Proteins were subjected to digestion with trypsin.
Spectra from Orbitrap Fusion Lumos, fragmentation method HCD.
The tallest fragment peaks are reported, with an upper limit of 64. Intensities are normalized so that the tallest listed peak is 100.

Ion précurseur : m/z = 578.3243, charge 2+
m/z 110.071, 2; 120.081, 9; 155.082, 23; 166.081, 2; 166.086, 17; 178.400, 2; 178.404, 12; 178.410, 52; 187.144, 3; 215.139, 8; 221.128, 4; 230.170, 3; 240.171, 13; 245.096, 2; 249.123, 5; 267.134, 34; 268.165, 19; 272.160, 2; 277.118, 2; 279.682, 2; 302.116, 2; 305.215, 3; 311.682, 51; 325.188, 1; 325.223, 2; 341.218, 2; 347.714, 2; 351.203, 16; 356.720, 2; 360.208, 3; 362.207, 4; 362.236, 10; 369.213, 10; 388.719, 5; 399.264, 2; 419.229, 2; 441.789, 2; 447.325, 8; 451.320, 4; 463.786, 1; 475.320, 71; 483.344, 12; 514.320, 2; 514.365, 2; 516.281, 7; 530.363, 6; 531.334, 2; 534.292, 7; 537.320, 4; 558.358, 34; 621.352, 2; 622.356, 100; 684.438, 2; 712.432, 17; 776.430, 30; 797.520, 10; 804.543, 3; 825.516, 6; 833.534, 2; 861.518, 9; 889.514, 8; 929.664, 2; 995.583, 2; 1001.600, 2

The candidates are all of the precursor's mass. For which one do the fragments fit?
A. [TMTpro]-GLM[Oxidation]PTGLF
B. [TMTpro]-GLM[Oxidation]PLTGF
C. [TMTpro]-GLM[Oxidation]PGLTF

Which one? C, [TMTpro]-GLM[Oxidation]PGLTF. The number of matched b and y ions is 5 for A, 5 for B and 8 for C.

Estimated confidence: almost certain, 99%
Explained peaks: 120.081 [imm F], 155.082 [int PG], 166.086 [y1], 187.144 [int LT-CO], 215.139 [int LT], 245.096 [int M[Oxidation]P], 249.123 [y2-H2O], 267.134 [y2], 268.165 [int PGL], 272.160 [int GLT], 302.116 [int M[Oxidation]PG], 305.215 [cleaved tag], 362.207 [y3-H2O], 362.236 [b1], 369.213 [int PGLT], 419.229 [y4-H2O], 447.325 [a2], 475.320 [b2], 516.281 [y5-H2O], 534.292 [y5], 558.358 [b3-CH4SO], 622.356 [b3], 712.432 [b5-CH4SO], 776.430 [b5], 825.516 [b6-CH4SO], 861.518 [a6], 889.514 [b6]